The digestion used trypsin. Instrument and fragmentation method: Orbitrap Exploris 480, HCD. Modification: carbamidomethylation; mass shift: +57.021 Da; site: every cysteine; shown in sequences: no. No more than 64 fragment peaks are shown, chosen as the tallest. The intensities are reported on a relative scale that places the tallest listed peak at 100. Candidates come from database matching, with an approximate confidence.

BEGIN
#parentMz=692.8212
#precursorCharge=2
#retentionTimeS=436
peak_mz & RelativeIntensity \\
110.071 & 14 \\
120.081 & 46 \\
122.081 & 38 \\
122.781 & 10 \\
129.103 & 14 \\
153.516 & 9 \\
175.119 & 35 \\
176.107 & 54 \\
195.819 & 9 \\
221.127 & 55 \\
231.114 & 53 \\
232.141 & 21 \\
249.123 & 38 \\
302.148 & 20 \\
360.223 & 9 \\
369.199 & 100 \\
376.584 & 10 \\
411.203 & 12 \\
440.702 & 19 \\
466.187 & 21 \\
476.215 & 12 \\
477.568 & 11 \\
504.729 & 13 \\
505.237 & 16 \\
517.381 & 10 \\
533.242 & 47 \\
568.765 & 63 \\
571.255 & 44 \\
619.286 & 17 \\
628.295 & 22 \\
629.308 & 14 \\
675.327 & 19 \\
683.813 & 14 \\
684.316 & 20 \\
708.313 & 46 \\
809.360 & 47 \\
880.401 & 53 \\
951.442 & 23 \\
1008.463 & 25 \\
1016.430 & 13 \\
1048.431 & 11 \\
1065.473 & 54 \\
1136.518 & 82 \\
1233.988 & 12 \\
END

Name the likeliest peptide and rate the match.
- FTAGGAATHSDHGR (99%)

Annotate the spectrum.
110.071 immonium H | 120.081 immonium F | 175.119 y1+ | 221.127 a2+ | 231.114 b2-H2O+ | 232.141 y2+ | 249.123 b2+ | 302.148 b3-H2O+ | 369.199 y3+ | 440.702 y8++ | 476.215 y9++ | 504.729 y10++ | 505.237 b6+ | 533.242 y11++ | 568.765 y12++ | 571.255 y5+ | 619.286 y13++ | 683.813 parent-H2O++ | 684.316 parent-NH3++ | 708.313 y6+ | 809.360 y7+ | 880.401 y8+ | 951.442 y9+ | 1008.463 y10+ | 1016.430 b11+ | 1065.473 y11+ | 1136.518 y12+

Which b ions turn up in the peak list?
b2, b6 and b11.